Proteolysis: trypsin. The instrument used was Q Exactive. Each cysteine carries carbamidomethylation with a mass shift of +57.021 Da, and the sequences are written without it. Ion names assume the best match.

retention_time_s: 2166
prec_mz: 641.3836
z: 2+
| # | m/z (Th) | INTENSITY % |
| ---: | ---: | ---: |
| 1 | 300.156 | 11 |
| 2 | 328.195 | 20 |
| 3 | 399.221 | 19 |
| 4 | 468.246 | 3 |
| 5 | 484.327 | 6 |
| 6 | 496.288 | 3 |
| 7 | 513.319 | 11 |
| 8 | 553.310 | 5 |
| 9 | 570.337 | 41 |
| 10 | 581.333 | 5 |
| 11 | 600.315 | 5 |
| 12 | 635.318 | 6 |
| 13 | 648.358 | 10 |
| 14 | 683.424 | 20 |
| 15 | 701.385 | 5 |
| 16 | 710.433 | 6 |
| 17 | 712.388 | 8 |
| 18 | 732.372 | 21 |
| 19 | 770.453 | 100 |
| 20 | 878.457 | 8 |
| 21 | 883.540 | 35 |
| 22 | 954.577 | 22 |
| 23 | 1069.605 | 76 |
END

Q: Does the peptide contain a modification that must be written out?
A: The answer is no.

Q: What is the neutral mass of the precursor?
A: 1280.753 Da, where the mass equals 2 times (m/z − 1.00728).

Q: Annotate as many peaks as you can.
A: 300.156 (internal-LDA); 399.221 (b4); 496.288 (y4-NH3); 513.319 (y4); 553.310 (y5-NH3); 570.337 (y5); 581.333 (b6-H2O); 683.424 (y6); 770.453 (y7); 883.540 (y8); 954.577 (y9); 1069.605 (y10)

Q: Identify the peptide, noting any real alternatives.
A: VLDAISIGPQLR, almost certain, 99%

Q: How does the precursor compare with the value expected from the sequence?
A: The computed m/z is 641.3799; the error is therefore +5.8 ppm.